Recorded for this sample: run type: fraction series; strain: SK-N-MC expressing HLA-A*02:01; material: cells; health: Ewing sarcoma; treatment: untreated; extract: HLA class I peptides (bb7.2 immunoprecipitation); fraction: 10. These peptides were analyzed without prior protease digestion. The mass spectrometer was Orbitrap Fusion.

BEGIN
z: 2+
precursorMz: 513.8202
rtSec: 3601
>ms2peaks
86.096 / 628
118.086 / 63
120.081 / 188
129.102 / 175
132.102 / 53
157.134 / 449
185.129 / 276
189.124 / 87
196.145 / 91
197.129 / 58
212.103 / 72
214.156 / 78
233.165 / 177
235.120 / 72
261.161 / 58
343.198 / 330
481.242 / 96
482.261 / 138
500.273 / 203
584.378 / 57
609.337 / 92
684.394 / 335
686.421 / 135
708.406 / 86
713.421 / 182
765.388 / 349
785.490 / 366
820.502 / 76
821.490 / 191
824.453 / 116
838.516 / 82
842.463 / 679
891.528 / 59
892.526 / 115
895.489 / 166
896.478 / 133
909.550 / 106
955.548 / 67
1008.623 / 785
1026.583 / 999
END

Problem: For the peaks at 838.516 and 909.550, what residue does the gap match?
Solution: The residue mass of alanine (A) is 71.037, which matches the gap of 71.034.

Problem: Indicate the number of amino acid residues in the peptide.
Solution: A total of 9 residues.

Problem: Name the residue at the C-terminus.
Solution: V (valine).

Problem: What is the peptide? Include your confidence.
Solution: {"QIVERVIAV": "99%"}

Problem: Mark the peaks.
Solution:
m/z 86.096: imm(L/I)
m/z 118.086: y1+
m/z 189.124: y2+
m/z 214.156: a2+
m/z 609.337: b5-NH3+
m/z 686.421: y6+
m/z 708.406: b6-NH3+
m/z 785.490: y7+
m/z 820.502: b7-H2O+
m/z 821.490: b7-NH3+
m/z 838.516: b7+
m/z 892.526: b8-NH3+
m/z 909.550: b8+
Probable co-eluting peptide: ALEEKIPNI/2 at m/z 513.80, with y1+ 132.102, b2+ 185.129, y3+ 343.198, y5+ 584.378, b6+ 684.394, y6+ 713.421, y7+ 842.463, b8+ 895.489, y8+ 955.548